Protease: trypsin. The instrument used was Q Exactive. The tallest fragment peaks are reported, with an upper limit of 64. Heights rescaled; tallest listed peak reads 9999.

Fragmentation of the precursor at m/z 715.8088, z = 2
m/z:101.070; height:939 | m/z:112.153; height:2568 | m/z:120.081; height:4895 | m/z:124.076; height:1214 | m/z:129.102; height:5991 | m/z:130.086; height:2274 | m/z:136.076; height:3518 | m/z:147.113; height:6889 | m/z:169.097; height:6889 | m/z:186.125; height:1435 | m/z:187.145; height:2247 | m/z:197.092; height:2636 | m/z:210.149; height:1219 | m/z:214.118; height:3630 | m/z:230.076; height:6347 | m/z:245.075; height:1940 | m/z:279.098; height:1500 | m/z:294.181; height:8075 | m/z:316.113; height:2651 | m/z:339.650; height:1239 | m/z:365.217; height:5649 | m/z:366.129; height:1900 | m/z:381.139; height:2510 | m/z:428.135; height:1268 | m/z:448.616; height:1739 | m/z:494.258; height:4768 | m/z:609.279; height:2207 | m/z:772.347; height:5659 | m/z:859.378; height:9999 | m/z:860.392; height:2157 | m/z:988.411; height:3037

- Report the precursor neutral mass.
  1429.603 Da, which is the difference m/z − 1.00728 multiplied by 2.

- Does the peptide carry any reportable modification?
  No, none.

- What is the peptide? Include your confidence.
  VNDNESYDEAFK (99%)

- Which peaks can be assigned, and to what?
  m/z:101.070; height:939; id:? | m/z:112.153; height:2568; id:? | m/z:120.081; height:4895; id:imm F | m/z:124.076; height:1214; id:? | m/z:129.102; height:5991; id:y1-H2O | m/z:130.086; height:2274; id:y1-NH3 | m/z:136.076; height:3518; id:imm Y | m/z:147.113; height:6889; id:y1 | m/z:169.097; height:6889; id:? | m/z:186.125; height:1435; id:a2 | m/z:187.145; height:2247; id:? | m/z:197.092; height:2636; id:b2-NH3 | m/z:210.149; height:1219; id:? | m/z:214.118; height:3630; id:b2 | m/z:230.076; height:6347; id:int(ND) | m/z:245.075; height:1940; id:int(DE) | m/z:279.098; height:1500; id:int(YD) | m/z:294.181; height:8075; id:y2 | m/z:316.113; height:2651; id:int(DEA) | m/z:339.650; height:1239; id:? | m/z:365.217; height:5649; id:y3 | m/z:366.129; height:1900; id:int(SYD) | m/z:381.139; height:2510; id:? | m/z:428.135; height:1268; id:? | m/z:448.616; height:1739; id:? | m/z:494.258; height:4768; id:y4 | m/z:609.279; height:2207; id:y5 | m/z:772.347; height:5659; id:y6 | m/z:859.378; height:9999; id:y7 | m/z:860.392; height:2157; id:? | m/z:988.411; height:3037; id:y8

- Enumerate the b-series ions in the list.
  b2.

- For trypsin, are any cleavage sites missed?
  Zero.

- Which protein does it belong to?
  Uncharacterized protein (TPE_2138, S5ZPS6, Treponema pedis), residues 59 to 70.